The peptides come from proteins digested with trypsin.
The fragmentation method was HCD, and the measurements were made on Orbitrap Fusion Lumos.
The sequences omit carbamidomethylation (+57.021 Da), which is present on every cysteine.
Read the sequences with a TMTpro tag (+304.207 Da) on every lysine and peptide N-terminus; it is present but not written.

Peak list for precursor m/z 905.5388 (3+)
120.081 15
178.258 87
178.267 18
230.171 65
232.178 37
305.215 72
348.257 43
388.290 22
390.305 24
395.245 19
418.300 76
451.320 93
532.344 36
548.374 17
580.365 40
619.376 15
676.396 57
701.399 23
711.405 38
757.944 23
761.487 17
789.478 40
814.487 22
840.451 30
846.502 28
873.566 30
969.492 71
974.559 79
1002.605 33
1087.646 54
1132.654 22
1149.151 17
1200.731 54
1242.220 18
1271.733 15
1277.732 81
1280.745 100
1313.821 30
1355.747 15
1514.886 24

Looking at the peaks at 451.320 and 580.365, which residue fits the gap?
The observed gap, 129.045, agrees with the residue mass of glutamate (E), 129.043.

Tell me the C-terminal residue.
The residue is lysine (K).

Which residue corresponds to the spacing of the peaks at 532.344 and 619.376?
The observed gap, 87.032, agrees with the residue mass of serine (S), 87.032.

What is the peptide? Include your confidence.
1. LNSGLGQLILKEEMEK: 99%

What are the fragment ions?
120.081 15 ?
178.258 87 ?
178.267 18 ?
230.171 65 ?
232.178 37 ?
305.215 72 tag ion
348.257 43 ?
388.290 22 ?
390.305 24 a1
395.245 19 ?
418.300 76 b1
451.320 93 y1
532.344 36 b2
548.374 17 ?
580.365 40 y2
619.376 15 b3
676.396 57 b4
701.399 23 y6(2+)
711.405 38 y3
757.944 23 y7(2+)
761.487 17 a5
789.478 40 b5
814.487 22 y8(2+)
840.451 30 y4
846.502 28 b6
873.566 30 b11(2+)
969.492 71 y5
974.559 79 b7
1002.605 33 b13(2+)
1087.646 54 b8
1132.654 22 b15(2+)
1149.151 17 y15(2+)
1200.731 54 b9
1242.220 18 ?
1271.733 15 ?
1277.732 81 ?
1280.745 100 ?
1313.821 30 b10
1355.747 15 ?
1514.886 24 y7